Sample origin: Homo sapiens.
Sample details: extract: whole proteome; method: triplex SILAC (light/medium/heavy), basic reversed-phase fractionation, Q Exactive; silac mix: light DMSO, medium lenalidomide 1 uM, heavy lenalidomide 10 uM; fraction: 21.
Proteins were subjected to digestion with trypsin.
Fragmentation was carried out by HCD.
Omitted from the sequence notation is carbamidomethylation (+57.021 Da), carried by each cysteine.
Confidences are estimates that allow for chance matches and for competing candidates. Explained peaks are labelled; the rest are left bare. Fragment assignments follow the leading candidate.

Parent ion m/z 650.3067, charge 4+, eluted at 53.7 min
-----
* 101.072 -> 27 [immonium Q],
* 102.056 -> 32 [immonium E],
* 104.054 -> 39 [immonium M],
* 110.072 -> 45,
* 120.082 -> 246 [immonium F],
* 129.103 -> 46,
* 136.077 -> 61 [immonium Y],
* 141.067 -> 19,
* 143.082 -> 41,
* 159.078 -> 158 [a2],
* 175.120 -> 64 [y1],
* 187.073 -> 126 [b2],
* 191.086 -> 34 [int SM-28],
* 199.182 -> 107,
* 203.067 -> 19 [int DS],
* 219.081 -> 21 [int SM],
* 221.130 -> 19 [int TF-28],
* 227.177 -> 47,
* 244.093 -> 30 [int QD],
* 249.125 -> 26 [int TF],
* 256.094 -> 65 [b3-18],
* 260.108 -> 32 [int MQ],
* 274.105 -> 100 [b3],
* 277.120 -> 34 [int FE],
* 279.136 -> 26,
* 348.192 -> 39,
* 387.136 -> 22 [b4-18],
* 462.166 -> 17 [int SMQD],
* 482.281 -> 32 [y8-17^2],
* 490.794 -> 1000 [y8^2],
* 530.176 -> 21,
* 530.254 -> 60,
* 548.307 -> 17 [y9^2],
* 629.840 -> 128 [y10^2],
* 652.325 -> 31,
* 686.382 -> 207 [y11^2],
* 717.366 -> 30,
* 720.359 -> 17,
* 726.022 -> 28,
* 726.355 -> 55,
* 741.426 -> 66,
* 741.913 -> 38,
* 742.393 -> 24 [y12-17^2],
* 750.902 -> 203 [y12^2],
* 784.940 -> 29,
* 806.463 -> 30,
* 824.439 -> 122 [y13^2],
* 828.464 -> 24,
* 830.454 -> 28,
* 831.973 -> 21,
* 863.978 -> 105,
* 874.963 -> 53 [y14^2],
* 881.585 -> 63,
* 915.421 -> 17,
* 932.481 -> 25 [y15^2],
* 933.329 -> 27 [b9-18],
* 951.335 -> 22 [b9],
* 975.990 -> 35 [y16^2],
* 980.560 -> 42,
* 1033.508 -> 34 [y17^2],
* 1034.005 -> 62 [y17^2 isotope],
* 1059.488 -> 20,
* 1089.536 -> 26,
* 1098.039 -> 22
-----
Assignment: DASMQDSDTFEIYDPRNPVNKR
Estimated probability: 0.99
Explained intensity: 73%
Bond coverage: 13 of 21
Protein: Spliceosome-associated protein CWC27 homolog (CWC27, Q6UX04)
Protein positions: 435-456
Taxon: Homo sapiens
Stretches of unproven order: D1-A2, M4-Q5, P15-K21